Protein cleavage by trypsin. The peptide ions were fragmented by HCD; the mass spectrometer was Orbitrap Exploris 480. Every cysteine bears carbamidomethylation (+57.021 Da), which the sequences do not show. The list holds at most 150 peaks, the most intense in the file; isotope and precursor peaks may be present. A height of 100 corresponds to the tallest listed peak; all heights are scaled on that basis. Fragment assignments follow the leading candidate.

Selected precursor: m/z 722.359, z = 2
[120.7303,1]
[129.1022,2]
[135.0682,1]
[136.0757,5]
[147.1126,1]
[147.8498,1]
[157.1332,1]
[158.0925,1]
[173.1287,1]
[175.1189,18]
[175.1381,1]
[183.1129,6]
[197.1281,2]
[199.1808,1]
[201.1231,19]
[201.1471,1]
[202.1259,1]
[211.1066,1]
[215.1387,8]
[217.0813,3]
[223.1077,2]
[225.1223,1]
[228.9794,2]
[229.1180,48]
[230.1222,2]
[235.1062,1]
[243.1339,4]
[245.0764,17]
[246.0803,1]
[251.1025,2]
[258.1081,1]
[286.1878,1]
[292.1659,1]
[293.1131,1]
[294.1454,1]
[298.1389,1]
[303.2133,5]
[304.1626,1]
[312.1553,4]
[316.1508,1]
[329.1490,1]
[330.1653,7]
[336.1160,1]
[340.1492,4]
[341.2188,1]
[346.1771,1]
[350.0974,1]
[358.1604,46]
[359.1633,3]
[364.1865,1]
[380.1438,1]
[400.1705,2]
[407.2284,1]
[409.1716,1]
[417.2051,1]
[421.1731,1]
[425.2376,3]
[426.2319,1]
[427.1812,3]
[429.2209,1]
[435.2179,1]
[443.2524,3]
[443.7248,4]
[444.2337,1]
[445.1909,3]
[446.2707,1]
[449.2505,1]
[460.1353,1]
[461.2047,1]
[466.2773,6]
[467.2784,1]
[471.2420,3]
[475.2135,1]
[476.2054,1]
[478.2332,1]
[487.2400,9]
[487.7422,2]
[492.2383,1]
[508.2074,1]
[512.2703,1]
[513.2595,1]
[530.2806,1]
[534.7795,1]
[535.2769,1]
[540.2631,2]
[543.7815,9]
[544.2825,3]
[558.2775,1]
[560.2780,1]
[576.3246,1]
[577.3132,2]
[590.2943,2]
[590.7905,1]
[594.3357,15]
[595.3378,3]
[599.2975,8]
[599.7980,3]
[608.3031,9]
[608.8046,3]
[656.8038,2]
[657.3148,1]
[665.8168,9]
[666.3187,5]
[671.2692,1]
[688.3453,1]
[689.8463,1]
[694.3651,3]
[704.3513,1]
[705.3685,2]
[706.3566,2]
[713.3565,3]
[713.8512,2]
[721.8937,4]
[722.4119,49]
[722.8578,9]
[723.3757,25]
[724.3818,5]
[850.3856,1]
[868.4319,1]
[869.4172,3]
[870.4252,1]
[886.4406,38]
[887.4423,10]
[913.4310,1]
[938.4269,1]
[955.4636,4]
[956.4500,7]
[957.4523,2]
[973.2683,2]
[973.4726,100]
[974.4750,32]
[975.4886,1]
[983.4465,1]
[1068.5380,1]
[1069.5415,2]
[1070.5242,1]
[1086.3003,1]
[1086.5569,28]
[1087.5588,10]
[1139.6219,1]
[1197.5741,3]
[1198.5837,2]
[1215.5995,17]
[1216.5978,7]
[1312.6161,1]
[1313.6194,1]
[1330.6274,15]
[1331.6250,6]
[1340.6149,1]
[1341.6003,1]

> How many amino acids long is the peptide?
11 residues in total.

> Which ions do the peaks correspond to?
m/z 175.1189: y1
m/z 303.2133: y2
m/z 466.2773: y3
m/z 594.3357: y4
m/z 886.4406: y6
m/z 443.7248: y6++
m/z 973.4726: y7
m/z 487.2400: y7++
m/z 1086.5569: y8
m/z 543.7815: y8++
m/z 1215.5995: y9
m/z 608.3031: y9++
m/z 1330.6274: y10
m/z 665.8168: y10++
m/z 229.1180: b2
m/z 358.1604: b3
m/z 471.2420: b4
m/z 558.2775: b5
m/z 850.3856: b7
m/z 158.0925: y1-NH3
m/z 286.1878: y2-NH3
m/z 449.2505: y3-NH3
m/z 576.3246: y4-H2O
m/z 577.3132: y4-NH3
m/z 705.3685: y5-H2O
m/z 706.3566: y5-NH3
m/z 868.4319: y6-H2O
m/z 869.4172: y6-NH3
m/z 955.4636: y7-H2O
m/z 956.4500: y7-NH3
m/z 478.2332: y7-H2O++
m/z 1068.5380: y8-H2O
m/z 534.7795: y8-H2O++
m/z 599.2975: y9-H2O++
m/z 1312.6161: y10-H2O
m/z 211.1066: b2-H2O
m/z 340.1492: b3-H2O
m/z 540.2631: b5-H2O
m/z 201.1231: a2
m/z 330.1653: a3
m/z 443.2524: a4
m/z 530.2806: a5
m/z 713.3565: prec-H2O++
m/z 215.1387: internal EL-CO
m/z 217.0813: internal DE-CO
m/z 223.1077: internal SY-CO
m/z 225.1223: internal EL-H2O
m/z 243.1339: internal EL
m/z 245.0764: internal DE
m/z 251.1025: internal SY
m/z 258.1081: internal EQ
m/z 292.1659: internal YK
m/z 293.1131: internal YE
m/z 346.1771: internal LSY-H2O
m/z 364.1865: internal LSY
m/z 380.1438: internal SYE
m/z 421.1731: internal YEQ
m/z 445.1909: internal DELS
m/z 136.0757: imm. Y
m/z 202.1259: a2 13C
m/z 230.1222: b2 13C
m/z 246.0803: internal DE 13C
m/z 359.1633: b3 13C
m/z 467.2784: y3 13C
m/z 487.7422: y7++ 13C
m/z 535.2769: y8-H2O++ 13C
m/z 544.2825: y8++ 13C
m/z 595.3378: y4 13C
m/z 599.7980: y9-H2O++ 13C
m/z 608.8046: y9++ 13C
m/z 666.3187: y10++ 13C
m/z 870.4252: y6-NH3 13C
m/z 887.4423: y6 13C
m/z 957.4523: y7-NH3 13C
m/z 974.4750: y7 13C
m/z 1069.5415: y8-H2O 13C
m/z 1087.5588: y8 13C
m/z 1216.5978: y9 13C
m/z 1313.6194: y10-H2O 13C
m/z 1331.6250: y10 13C

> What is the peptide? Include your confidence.
LDELSYEQYKR
Chance of being right: 99%